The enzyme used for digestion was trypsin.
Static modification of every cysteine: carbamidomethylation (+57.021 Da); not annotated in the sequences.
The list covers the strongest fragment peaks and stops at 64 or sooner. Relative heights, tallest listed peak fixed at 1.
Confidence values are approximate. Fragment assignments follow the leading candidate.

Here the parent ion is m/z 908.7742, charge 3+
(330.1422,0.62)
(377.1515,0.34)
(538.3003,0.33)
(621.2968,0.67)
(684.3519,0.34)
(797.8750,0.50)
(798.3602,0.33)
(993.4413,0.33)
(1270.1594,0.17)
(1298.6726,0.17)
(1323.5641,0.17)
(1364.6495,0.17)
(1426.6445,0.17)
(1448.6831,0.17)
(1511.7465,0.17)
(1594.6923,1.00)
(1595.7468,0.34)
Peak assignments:
m/z 621.2968: y6
m/z 993.4413: y9
m/z 1426.6445: y12
m/z 1594.6923: y14
m/z 797.8750: y14^2
m/z 684.3519: b8
m/z 1298.6726: b14
Possible sequences:
* QASVGAGIPYSVPAWSCQMICGSGLK (60%)
* anything else (40%)
Neutral mass: 2723.301 Da